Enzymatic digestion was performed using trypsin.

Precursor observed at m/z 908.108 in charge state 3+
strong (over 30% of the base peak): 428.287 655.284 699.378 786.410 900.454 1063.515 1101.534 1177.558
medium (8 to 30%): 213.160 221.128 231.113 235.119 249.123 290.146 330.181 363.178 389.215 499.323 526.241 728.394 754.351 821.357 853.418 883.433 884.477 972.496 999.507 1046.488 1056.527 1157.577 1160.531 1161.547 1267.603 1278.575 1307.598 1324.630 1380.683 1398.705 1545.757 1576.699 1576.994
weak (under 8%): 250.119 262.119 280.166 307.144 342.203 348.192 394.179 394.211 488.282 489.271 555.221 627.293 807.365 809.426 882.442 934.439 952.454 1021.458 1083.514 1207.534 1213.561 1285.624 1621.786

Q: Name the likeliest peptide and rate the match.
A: FTVVPHQYEPSLFNYNSPNVVDR - good

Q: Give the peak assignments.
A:
ion	m/z
a2	221.128
b2-H2O	231.113
internal-PH	235.119
b2	249.123
internal-FN	262.119
y2	290.146
b3-H2O	330.181
b3	348.192
internal-PHQ	363.178
y3	389.215
y4	488.282
internal-PHQY	526.241
internal-PHQYE	655.284
y6	699.378
y7	786.410
b7	809.426
y8-H2O	882.442
y8-NH3	883.433
y8	900.454
b8	972.496
y9-NH3	1046.488
y9	1063.515
b9	1101.534
y10-NH3	1160.531
y10	1177.558
b11-H2O	1267.603
b11	1285.624
y11-NH3	1307.598
y11	1324.630
b12-H2O	1380.683
b12	1398.705
y14	1621.786
Probable co-eluting peptide: IVEFLQEDGEVSAM[Oxidation]TGDGVNDAPALK, charge 3, m/z 907.77; its peaks: b2 213.160, b3 342.203, y4 428.287, b4 489.271, y5 499.323, y7 728.394, y9 884.477, y10 999.507, y11 1056.527, y12 1157.577